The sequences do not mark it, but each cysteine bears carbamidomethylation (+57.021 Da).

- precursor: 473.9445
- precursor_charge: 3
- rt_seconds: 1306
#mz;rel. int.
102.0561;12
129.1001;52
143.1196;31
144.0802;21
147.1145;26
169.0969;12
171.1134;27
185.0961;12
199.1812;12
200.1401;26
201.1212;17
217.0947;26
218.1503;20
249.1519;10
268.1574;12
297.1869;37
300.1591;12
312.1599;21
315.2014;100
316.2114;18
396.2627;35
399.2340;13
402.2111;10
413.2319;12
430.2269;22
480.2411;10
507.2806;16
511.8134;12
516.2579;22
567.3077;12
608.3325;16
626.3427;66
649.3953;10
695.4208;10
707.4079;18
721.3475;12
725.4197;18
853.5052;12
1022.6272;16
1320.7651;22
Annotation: 147.1145 y_1+, 218.1503 y_2+, 315.2014 y_3+, 430.2269 y_4+, 626.3427 y_6+, 725.4197 y_7+, 853.5052 y_8+, 1320.7651 y_13+, 171.1134 b_2+, 567.3077 b_6+, 695.4208 b_7+, 200.1401 y_2-H2O+, 201.1212 y_2-NH3+, 608.3325 y_6-H2O+, 707.4079 y_7-H2O+, 143.1196 a_2+, 169.0969 int PA, 396.2627 int PAKV, 102.0561 imm E
Call: VAVEPAKVPVDPAK
Conf.: 0.99
Modified residues: none; Molecular formula: C65H110N16O19; Theoretical neutral mass: 1418.8133 Da; Explained intensity: 58%; Bond coverage: 9 of 13; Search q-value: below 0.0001; Taxon: Oryctolagus cuniculus; Observed mass: 1418.812 Da; Residues the ladder does not order: V3-A6, P9-V10

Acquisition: The sample was sourced from Oryctolagus cuniculus cuniculus. Digestion of the proteins employed trypsin. Spectra from TripleTOF 5600.